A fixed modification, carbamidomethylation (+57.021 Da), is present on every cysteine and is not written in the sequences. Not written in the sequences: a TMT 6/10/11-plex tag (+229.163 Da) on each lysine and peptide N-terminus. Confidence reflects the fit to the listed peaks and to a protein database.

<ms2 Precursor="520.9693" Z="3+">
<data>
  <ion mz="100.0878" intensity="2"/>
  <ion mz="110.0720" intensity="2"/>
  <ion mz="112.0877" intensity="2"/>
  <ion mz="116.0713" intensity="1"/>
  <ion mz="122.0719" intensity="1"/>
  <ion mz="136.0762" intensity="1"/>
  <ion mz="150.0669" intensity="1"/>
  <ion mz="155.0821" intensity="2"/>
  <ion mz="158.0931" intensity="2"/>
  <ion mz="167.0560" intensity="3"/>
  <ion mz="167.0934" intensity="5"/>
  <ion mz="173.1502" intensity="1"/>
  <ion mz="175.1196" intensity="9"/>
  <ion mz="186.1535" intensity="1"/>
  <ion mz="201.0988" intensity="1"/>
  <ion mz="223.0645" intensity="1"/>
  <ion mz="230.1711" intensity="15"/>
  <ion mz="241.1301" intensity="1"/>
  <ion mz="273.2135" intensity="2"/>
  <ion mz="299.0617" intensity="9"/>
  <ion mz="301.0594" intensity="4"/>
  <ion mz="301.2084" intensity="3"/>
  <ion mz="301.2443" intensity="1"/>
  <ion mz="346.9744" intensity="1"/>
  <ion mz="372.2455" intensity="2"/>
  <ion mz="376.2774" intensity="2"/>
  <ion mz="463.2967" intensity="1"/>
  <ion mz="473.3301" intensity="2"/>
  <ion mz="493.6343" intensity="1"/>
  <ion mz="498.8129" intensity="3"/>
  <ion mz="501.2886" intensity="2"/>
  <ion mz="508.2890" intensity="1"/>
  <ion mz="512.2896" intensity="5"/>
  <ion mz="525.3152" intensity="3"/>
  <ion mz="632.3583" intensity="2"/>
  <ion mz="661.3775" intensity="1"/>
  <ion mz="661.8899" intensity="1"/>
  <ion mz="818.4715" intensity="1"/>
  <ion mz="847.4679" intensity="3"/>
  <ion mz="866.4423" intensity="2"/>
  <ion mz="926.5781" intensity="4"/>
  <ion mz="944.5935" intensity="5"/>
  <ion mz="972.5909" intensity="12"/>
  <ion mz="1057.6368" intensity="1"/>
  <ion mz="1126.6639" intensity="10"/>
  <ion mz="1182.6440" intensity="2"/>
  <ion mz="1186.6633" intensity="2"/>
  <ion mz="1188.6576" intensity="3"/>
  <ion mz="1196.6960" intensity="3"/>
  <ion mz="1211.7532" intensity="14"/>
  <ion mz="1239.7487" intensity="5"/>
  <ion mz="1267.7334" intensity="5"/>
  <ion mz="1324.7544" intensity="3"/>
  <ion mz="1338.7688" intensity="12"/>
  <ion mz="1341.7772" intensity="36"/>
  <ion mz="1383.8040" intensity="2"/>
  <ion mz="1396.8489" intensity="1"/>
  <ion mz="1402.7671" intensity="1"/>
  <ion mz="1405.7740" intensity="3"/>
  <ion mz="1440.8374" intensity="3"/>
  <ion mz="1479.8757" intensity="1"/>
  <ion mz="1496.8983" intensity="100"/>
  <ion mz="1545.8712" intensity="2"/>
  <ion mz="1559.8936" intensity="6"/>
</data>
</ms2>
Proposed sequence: AAEGGKPGIM[Oxidation]R
Assignment confidence: fairly high
Other possibilities: none close
Modified residues: oxidation on M10; Calculated monoisotopic mass: 1559.8859 Da; Mass error: +0.1 ppm; Explained intensity: 26%; Backbone bonds with an ion: 7 of 10; Protein's organism: Cupriavidus necator; Neutral mass: 1559.886 Da; Residues the ladder does not order: G4-K6, P7-G8
Fragment assignments: 112.0877 [immonium R-NH3] | 158.0931 [y1-NH3] | 175.1196 [y1] | 230.1711 [intact tag] | 273.2135 [a1] | 301.2084 [b1] | 372.2455 [b2] | 501.2886 [b3] | 525.3152 [y5-CH4SO] | 944.5935 [a6] | 972.5909 [b6] | 1126.6639 [b8] | 1196.6960 [y10-CH4SO] | 1211.7532 [a9] | 1239.7487 [b9]

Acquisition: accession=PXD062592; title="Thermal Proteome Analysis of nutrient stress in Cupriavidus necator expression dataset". Sample origin: Cupriavidus necator H16. Conditions of this sample: strain: H16; material: cells. The proteins had been digested by trypsin. Data were collected on Q Exactive. Charge deconvolution was applied to those fragments whose charge was readable.